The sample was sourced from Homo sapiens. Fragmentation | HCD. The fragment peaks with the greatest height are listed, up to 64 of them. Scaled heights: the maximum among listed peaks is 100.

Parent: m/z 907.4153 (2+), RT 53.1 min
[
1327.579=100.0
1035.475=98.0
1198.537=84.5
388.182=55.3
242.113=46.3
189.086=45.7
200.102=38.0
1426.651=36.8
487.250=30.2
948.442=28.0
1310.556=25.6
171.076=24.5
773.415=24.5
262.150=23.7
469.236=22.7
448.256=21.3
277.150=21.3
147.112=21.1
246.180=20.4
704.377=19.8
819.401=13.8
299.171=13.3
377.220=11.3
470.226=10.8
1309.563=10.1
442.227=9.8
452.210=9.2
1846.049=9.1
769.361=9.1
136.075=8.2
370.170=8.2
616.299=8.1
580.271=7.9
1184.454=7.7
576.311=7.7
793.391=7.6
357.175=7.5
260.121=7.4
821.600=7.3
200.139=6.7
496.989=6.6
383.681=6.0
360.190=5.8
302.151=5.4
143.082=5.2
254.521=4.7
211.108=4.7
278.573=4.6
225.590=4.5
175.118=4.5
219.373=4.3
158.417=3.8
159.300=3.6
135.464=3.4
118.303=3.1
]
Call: STAQVEYSEDQQAMVK
Probability correct: 0.99
PTMs: none; Molecular formula: C75H120N20O30S; Calculated monoisotopic mass: 1812.8200 Da; Matched intensity: 80%; Bond coverage: 14 of 15; From protein: Kinesin-like protein KIF1B (KIF1B, O60333); Protein's organism: Homo sapiens; Observed mass: 1812.816 Da; Order not shown by the fragments: S1-T2
Identified fragments: [(147.11, "y1"), (246.18, "y2"), (377.22, "y3"), (448.26, "y4"), (576.31, "y5"), (704.38, "y6"), (819.40, "y7"), (948.44, "y8"), (1035.48, "y9"), (1198.54, "y10"), (1327.58, "y11"), (1426.65, "y12"), (189.09, "b2"), (260.12, "b3"), (388.18, "b4"), (487.25, "b5"), (360.19, "y3-NH3"), (1309.56, "y11-H2O"), (1310.56, "y11-NH3"), (171.08, "b2-H2O"), (242.11, "b3-H2O"), (370.17, "b4-H2O"), (469.24, "b5-H2O"), (470.23, "b5-NH3"), (200.10, "int(AQ)"), (299.17, "int(AQV)"), (302.15, "int(AMV)"), (357.18, "int(QVE)"), (136.08, "imm Y")]